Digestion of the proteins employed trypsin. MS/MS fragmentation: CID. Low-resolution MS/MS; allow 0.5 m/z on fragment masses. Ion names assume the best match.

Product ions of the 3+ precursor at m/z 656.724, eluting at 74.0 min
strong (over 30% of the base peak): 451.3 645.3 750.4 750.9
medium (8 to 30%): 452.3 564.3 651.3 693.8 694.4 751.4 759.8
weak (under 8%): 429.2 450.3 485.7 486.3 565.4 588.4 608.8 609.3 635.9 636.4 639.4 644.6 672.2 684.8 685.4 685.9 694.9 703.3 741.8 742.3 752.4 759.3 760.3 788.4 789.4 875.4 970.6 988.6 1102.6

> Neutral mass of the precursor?
1967.150 Da, where the mass equals 3 times (m/z − 1.00728).

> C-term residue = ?
Lysine, i.e. K.

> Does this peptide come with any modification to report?
Yes (a TMTpro tag on the N-terminus and a TMTpro tag on K13).

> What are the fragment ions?
* 451.3 = y1 +K[+304.2071]
* 564.3 = y2 +I
* 651.3 = y3 +S
* 588.4 = b3 +[+304.2071]-AIV
* 788.4 = b5 +AE
* 875.4 = b6 +S
* 988.6 = b7 +L
* 1102.6 = b8 +N
* 608.8 = b9^2+ +N
* 759.8 = b12^2+ +TSI
* 429.2 = b6-H2O^2+
* 970.6 = b7-H2O
* 485.7 = b7-H2O^2+
* 693.8 = b11-H2O^2+
* 750.9 = b12-H2O^2+
* 452.3 = y1 isotope
* 565.4 = y2 isotope
* 789.4 = b5 isotope

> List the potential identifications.
[+304.2071]-AIVAESLNNTSIK[+304.2071]
Chance of being right: 99%

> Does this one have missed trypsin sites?
Count: 0.

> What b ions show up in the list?
b3, b5, b6, b7, b8, b9 and b12.

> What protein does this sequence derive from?
Replication factor C subunit 1 (RFC1, P35251), residues 688 to 700.